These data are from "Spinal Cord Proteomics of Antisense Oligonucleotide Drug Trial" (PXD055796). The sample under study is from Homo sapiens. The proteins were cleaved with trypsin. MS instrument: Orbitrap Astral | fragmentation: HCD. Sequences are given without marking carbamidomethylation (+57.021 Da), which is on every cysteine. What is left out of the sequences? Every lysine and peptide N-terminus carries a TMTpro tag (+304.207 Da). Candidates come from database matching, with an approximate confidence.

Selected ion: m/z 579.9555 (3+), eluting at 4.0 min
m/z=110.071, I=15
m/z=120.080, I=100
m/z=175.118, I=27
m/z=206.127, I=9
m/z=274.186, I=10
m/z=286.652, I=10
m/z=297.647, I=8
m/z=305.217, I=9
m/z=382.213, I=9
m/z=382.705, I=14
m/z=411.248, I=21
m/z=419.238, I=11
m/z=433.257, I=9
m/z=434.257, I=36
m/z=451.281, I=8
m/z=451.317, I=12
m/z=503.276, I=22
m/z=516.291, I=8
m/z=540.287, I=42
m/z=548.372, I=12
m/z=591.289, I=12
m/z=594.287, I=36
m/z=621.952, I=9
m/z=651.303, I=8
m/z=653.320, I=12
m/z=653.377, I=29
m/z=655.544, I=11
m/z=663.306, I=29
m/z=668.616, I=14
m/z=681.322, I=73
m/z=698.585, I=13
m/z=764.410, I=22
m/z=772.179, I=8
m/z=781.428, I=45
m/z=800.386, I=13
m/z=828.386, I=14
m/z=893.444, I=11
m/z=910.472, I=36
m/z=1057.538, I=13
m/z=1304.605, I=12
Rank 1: ECSFEQLEHVR
Posterior probability: 99%
Modified residues: only the fixed ones; Error: -1.7 ppm; Species: Homo sapiens; Precursor neutral mass: 1736.845 Da; Stretches of unproven order: none
Fragment annotation:
immonium H	110.071
immonium F	120.080
y1	175.118
y3²⁺	206.127
y2	274.186
y6-H2O²⁺	382.213
y6-NH3²⁺	382.705
y3	411.248
b1	434.257
y4	540.287
b2	594.287
a3	653.320
y5	653.377
b3-H2O	663.306
b3	681.322
y6-NH3	764.410
y6	781.428
a4	800.386
b4	828.386
y7-NH3	893.444
y7	910.472
y8	1057.538
y10	1304.605